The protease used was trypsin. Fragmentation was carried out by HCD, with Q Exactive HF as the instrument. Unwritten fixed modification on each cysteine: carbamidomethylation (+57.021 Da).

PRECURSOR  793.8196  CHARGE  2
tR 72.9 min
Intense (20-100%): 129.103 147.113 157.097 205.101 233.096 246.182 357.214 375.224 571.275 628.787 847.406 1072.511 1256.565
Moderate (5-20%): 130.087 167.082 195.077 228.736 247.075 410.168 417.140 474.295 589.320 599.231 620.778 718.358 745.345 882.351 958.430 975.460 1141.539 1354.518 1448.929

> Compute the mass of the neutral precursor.
1585.625 Da [(m/z − 1.00728) × 2].

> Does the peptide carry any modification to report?
Yes, it has phosphorylation on S4.

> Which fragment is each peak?
205.10 [a2], 628.79 [y11-98^2], 246.18 [y2], 147.11 [y1], 1256.57 [y11-98], 1072.51 [y9], 129.10 [y1-18], 233.10 [b2], 571.28 [y10-98^2], 847.41 [y7], 375.22 [y3], 357.21 [y3-18], 975.46 [y8], 589.32 [y5], 474.30 [y4], 718.36 [y6], 1141.54 [y10-98], 130.09 [y1-17], 417.14 [b4-98], 958.43 [y8-17], 599.23 [int PQEED], 247.08 [int MD]

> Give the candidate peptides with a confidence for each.
TMDS(+79.97)PQEEDVEVK (0.99)

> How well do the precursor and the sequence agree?
The computed m/z is 793.8182; the error is therefore +1.7 ppm.

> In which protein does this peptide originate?
Putative choline-phosphate cytidylyltransferase (pcyt-1, P49583), residues 15 to 27.

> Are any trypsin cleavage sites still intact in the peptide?
None were missed.